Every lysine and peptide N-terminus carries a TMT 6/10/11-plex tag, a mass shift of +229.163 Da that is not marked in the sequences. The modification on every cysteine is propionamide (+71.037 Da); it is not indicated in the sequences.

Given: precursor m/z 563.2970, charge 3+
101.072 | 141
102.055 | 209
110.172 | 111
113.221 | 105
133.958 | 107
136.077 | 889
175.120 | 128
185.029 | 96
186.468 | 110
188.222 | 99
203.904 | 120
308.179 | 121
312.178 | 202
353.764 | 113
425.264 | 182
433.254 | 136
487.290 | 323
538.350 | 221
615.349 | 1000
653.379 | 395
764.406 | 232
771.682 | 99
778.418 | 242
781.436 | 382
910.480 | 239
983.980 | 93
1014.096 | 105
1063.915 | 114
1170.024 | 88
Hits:
  WAQYEQDLLHR - 99%
Formula: C74[13C]4H115N20[15N]O21
Mass error: +0.6 ppm
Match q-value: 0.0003
Species: Mus musculus
Order not shown by the fragments: W1-A2
Marked peaks: 175.120 is y1+, 312.178 is y2+, 425.264 is y3+, 538.350 is y4+, 653.379 is y5+, 781.436 is y6+, 910.480 is y7+, 487.290 is b2+, 615.349 is b3+, 778.418 is b4+, 764.406 is y6-NH3+, 101.072 is Q immonium, 102.055 is E immonium, 136.077 is Y immonium

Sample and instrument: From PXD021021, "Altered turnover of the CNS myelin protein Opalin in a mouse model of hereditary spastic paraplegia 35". The sample was obtained from Mus musculus. The study asks how loss of fatty acid 2-hydroxylase (FA2H), the cause of spastic paraplegia 35, changes the protein make-up of central nervous system myelin. Brain myelin from wild-type and FA2H knockout mice aged 6, 13 and 17 months was compared by TMT-labelled quantitative proteomics. Myelin purified from brain by sucrose gradient; acetone precipitation, DTT reduction, acrylamide alkylation, trypsin digestion, TMTsixplex labelling, OFFGEL fractionation (12 fractions), StageTip desalting; Easy-nLC C18 60 min gradient, Orbitrap Velos HCD top10. The sample: material: brain myelin; mixed conditions: wild type and FA2H knockout at 6, 13 and 17 months. Digestion: trypsin. The spectra were recorded on LTQ Orbitrap Velos. Charge deconvolution was applied to those fragments whose charge was readable.